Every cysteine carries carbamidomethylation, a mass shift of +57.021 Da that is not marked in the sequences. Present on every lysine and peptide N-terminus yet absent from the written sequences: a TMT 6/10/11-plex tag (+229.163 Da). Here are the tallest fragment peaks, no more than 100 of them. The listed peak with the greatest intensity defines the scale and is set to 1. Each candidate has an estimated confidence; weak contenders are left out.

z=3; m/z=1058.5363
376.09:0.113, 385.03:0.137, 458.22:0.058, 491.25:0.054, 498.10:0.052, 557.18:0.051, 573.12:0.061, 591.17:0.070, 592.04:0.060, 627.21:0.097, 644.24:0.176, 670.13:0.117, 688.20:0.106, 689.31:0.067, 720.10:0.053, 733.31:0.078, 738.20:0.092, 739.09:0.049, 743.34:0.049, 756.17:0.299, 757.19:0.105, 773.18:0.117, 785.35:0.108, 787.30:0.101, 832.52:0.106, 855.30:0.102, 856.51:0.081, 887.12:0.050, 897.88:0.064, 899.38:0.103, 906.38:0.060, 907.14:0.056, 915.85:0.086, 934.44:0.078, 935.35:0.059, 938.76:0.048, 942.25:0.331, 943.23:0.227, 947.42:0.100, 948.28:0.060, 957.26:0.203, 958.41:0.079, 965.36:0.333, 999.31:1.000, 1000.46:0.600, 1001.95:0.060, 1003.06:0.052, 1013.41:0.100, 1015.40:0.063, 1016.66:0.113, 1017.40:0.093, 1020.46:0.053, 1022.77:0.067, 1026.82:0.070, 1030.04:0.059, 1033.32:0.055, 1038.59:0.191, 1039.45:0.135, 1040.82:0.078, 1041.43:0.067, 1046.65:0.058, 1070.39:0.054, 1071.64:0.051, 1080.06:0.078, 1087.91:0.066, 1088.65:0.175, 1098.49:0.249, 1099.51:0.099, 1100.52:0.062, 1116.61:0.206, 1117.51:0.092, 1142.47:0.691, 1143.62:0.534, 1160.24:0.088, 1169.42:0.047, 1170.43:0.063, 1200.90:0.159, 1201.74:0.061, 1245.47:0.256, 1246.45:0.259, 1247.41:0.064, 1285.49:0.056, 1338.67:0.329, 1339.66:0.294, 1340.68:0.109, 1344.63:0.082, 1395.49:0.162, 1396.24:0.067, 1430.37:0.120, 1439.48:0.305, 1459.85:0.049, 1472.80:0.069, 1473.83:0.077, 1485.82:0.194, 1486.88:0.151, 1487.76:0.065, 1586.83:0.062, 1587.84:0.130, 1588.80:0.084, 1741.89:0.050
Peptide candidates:
1. VLDINDNEPVFTQDVFVGSVEELSAAH [0.99]
Theoretical neutral mass: 3172.5767 Da
Share of listed intensity explained: 58%
Backbone bonds with an ion: 16 of 26
Source protein: Desmoglein-2 (DSG2, Q14126)
Protein's organism: Homo sapiens
Measured neutral mass: 3172.587 Da
Order not fixed by the main ion series: V1-D3, I4-D6, P9-F11, Q13-D14, S24-H27
Peak identities: 999.31 y10; 1142.47 b8; 1000.46 y10 M+1; 1143.62 b8 M+1; 965.36 b15 2+; 942.25 y9; 1338.67 b10 or b22 2+; 756.17 y7; 1245.47 y12; 1098.49 y11; 943.23 y9 M+1; 1116.61 b18 2+; 1485.82 b11; 1038.59 b16 2+; 1395.49 b23 2+; 1486.88 b11 M+1; 385.03 y4; 1587.84 y15; 670.13 b4 or b10 2+; 1016.66 y19 2+; 757.19 y7 M+1; 899.38 b6; 855.30 y8; 1013.41 b7; 1099.51 y11 M+1; 627.21 y6; 738.20 y7-H2O; 1160.24 b19 2+; 915.85 b14 2+; 1588.80 y15 M+1; 1344.63 y13; 1087.91 b17 2+; 1586.83 b12; 906.38 b14-H2O 2+; 498.10 y5; 557.18 b3; 739.09 y7-H2O M+1

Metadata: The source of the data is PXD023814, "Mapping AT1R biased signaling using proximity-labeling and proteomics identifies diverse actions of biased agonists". Derived from Homo sapiens. The digesting enzyme was trypsin. Method used for fragmentation: CID. Expect fragment mass errors of up to 0.5 m/z.